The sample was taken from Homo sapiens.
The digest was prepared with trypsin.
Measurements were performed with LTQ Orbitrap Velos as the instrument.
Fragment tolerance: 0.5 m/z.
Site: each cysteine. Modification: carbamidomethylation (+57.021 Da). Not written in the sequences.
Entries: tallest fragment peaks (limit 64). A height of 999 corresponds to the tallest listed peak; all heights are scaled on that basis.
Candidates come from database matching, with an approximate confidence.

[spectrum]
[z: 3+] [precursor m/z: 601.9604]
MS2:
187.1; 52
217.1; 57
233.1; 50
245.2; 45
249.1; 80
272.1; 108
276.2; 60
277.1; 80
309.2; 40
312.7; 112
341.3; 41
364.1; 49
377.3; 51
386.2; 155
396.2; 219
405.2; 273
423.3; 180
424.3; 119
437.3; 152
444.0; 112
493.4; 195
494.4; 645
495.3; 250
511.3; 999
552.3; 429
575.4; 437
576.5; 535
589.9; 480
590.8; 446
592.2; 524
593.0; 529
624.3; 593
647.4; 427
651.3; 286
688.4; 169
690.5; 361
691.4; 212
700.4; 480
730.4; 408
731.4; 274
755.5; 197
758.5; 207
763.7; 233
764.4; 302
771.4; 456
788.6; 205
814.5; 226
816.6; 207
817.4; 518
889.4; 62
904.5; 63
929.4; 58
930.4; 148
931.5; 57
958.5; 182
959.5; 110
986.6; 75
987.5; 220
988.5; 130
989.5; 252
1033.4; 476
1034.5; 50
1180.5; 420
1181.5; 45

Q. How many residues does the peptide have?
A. Length: 14 residues.

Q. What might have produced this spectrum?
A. YIQPWESEFIDSQR[Label:13C(6)]
Estimated confidence: high, 99%
Runners-up: none in contention

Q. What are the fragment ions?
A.
309.2	y2
396.2	y3
511.3	y4
624.3	y5
312.7	y5^2+
771.4	y6
386.2	y6^2+
987.5	y8
494.4	y8^2+
700.4	y11^2+
764.4	y12^2+
277.1	b2
405.2	b3
688.4	b5
817.4	b6
904.5	b7
1033.4	b8
1180.5	b9
647.4	b10^2+
755.5	y12-H2O^2+
249.1	a2
377.3	a3
988.5	y8 13C
1034.5	b8 13C
1181.5	b9 13C

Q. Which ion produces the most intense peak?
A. The peak at m/z 511.3 is the ion y4, which here means the last 4 residues (DSQR), charge 1+.